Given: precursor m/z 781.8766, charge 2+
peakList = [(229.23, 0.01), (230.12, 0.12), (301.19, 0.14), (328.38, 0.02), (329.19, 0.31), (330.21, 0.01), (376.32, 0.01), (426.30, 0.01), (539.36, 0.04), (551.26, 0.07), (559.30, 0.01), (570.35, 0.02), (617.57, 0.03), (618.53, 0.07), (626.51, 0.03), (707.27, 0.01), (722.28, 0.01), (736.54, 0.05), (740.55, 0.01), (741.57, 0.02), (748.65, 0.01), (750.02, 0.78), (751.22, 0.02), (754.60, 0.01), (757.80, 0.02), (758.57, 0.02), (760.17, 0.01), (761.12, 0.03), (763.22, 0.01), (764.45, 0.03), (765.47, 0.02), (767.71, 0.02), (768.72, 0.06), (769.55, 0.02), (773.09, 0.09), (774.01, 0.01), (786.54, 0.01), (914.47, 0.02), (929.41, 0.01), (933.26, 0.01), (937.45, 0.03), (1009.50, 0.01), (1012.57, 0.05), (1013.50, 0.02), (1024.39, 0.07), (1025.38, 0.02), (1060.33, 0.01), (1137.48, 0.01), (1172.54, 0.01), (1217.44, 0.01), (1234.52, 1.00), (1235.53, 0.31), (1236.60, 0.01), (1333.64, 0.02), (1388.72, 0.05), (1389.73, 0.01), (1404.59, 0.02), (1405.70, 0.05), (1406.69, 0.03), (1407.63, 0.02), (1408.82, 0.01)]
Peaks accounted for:
ion	m/z
y(4)	551.26
y(7) +C[Carbamidomethyl]PE	937.45
y(8) +S	1024.39
y(10) +PI	1234.52
b(1) +[TMT6plex]-V	329.19
b(3) +PI	539.36
b(4) +S	626.51
b(7) +C[Carbamidomethyl]PE	1012.57
b(10) +C[Carbamidomethyl]SE	1388.72
a(1)	301.19
precursor-H2O^2	773.09
b(7) M+1	1013.50
y(8) M+1	1025.38
y(10) M+1	1235.53
b(10) M+1	1389.73
Match: [TMT6plex]-VPISC[Carbamidomethyl]PEC[Carbamidomethyl]SER
Certainty: secure, 99%
Chemical formula: C61[13C]4H108N17[15N]O22S2; Precursor mass error: -2.9 ppm; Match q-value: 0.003; From protein: E3 ubiquitin-protein ligase RNF19B (RNF19B, Q6ZMZ0); Taxon: Homo sapiens; Measured neutral mass: 1561.739 Da; Order not fixed by the main ion series: P2-I3, C5-E7, C8-E10

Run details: Species sampled: Homo sapiens. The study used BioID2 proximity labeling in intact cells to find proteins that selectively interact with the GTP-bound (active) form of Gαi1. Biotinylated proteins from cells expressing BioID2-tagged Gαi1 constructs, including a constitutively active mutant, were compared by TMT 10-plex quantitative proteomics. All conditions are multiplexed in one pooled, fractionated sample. The protease used was trypsin. The spectra come from Orbitrap Fusion, and fragmentation was by CID. MS2 resolution: low (0.5 m/z tolerance).